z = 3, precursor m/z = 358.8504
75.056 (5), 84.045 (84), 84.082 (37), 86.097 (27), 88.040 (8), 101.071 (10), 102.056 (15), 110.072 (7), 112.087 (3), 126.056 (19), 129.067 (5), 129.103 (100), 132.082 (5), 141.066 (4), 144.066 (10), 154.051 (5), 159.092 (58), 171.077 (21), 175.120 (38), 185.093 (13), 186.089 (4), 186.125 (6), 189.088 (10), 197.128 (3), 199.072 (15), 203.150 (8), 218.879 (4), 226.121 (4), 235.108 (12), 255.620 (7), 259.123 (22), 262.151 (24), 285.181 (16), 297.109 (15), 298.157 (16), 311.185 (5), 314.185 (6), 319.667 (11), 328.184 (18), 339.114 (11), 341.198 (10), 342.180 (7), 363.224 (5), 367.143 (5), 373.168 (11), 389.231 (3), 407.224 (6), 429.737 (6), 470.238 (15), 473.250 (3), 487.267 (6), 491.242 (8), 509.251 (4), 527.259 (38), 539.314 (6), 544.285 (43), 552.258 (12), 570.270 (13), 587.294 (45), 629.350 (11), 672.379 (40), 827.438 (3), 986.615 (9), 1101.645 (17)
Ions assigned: 175.120 is y1 +R, 262.151 is y2 +S, 487.267 is y4 +QP, 544.285 is y5 +G, 672.379 is y6 +K, 429.737 is y7(2+) +W, 473.250 is y8(2+) +S, 341.198 is y3-H2O, 342.180 is y3-NH3, 470.238 is y4-NH3, 527.259 is y5-NH3, 328.184 is y6-NH3(2+), 199.072 is b2-H2O, 570.270 is b5-H2O, 102.056 is a1, 189.088 is a2, 314.185 is int. KGQ, 84.045 is Imm-E-H2O, 84.082 is Imm-K-NH3, 101.071 is Imm-Q, 112.087 is Imm-R-NH3, 159.092 is Imm-W
Putative IDs:
- ESWKGQPSR (0.99)
Mods: none; Calculated monoisotopic mass: 1073.5254 Da; Error: +3.7 ppm; Backbone bonds with an ion: 7 of 8; Organism: Homo sapiens; Measured neutral mass: 1073.529 Da; Order not fixed by the main ion series: Q6-P7

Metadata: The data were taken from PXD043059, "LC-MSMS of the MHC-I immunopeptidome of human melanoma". The sample originates from Homo sapiens. Conditions of this sample: extract: MHC class I immunoprecipitated peptides. The peptides were analyzed without enzymatic digestion. Acquisition instrument: orbitrap.